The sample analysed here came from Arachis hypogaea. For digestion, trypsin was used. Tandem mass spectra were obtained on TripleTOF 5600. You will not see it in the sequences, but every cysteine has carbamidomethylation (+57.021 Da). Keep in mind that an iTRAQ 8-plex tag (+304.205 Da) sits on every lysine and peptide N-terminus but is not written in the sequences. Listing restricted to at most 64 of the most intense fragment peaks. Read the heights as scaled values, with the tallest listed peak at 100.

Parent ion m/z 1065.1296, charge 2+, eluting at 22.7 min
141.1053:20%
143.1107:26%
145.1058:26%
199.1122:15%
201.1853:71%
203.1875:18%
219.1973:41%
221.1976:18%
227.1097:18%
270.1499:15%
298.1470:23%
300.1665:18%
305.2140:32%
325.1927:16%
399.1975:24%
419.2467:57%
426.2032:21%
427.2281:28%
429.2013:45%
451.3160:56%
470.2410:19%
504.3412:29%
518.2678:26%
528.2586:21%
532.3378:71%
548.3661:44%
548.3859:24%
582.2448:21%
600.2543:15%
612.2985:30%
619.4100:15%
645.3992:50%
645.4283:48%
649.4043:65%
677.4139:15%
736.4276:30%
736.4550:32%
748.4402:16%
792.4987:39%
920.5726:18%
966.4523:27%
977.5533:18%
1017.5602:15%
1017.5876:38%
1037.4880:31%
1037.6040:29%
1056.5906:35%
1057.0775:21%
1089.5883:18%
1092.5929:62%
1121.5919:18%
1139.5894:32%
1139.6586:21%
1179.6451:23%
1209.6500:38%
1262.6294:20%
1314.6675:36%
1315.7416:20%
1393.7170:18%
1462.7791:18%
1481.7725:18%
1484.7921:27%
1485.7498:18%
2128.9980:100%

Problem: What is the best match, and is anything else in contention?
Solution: NLIFQGDSTISPTK, 99%

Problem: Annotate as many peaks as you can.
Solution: y1 at 451.32 | y4 at 736.46 | y7 at 1037.60 | y9 at 1209.65 | y11 at 1484.79 | b2 at 532.34 | b3 at 645.43 | b4 at 792.50 | b6 at 977.55 | b7 at 1092.59 | b8 at 1179.65 | b11-H2O at 1462.78 | a2 at 504.34 | parent-NH3^2+ at 1056.59 | intact tag at 305.21